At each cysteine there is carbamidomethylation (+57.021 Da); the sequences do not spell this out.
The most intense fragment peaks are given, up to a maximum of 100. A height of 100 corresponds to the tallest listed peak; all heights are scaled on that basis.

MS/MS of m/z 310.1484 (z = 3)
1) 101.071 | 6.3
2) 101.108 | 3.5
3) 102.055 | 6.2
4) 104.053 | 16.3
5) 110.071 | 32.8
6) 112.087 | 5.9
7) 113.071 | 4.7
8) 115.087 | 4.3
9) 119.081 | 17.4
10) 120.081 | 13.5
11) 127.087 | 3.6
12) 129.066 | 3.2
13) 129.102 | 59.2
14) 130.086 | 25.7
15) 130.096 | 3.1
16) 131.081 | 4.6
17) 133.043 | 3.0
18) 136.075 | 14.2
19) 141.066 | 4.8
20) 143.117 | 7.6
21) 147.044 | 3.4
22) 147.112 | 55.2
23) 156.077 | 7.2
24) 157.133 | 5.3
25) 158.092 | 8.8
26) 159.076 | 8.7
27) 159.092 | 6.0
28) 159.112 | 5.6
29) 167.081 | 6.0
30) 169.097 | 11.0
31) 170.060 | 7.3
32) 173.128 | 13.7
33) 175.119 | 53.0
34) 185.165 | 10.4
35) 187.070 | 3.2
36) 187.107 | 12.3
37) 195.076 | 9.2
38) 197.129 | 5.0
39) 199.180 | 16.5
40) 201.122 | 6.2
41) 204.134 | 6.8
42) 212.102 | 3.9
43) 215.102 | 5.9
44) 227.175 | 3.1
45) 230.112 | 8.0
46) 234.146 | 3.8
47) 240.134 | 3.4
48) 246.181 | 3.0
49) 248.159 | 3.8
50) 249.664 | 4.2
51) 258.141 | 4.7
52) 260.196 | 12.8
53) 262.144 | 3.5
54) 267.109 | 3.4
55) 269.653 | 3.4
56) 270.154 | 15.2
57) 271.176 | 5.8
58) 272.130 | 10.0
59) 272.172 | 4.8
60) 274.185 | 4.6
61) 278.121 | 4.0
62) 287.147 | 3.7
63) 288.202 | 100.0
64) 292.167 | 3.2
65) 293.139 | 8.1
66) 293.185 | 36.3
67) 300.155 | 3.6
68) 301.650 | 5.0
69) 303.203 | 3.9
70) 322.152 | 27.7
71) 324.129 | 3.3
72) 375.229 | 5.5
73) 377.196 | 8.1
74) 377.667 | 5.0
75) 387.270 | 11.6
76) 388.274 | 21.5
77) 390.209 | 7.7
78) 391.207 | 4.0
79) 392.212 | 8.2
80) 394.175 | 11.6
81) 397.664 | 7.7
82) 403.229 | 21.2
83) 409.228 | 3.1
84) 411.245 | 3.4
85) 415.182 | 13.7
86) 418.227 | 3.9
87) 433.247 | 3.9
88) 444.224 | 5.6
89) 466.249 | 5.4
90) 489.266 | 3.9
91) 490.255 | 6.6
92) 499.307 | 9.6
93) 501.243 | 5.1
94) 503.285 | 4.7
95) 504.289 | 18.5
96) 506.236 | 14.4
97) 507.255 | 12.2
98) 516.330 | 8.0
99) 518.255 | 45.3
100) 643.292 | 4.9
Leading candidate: VGEHEAMR (prob. 95%)
Chemical formula: C37H61N13O13S; Calculated mass: 927.4233 Da; Precursor error: +0.1 ppm; Explained intensity: 25%; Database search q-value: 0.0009; Measured neutral mass: 927.423 Da; Order not shown by the fragments: G2-E3, A6-M7
Assignments: 102.055 immonium E; 104.053 immonium M; 110.071 immonium H; 112.087 immonium R-NH3; 129.102 a2; 158.092 y1-NH3; 175.119 y1; 212.102 b4^2; 215.102 y5^3; 258.141 a3; 322.152 y5^2; 324.129 internal GEH; 377.196 y3; 377.667 b7^2; 415.182 y7^2; 506.236 y4; 643.292 y5

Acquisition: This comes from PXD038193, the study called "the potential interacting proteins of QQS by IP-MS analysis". Organism of origin: Arabidopsis thaliana. Conditions of this sample: material: anthers; time: flower stage 12-15; genotype: QQS overexpression (35S:QQS-Flag); extract: anti-FLAG immunoprecipitation. The peptides result from digestion with trypsin. Data were collected with HCD fragmentation on LTQ.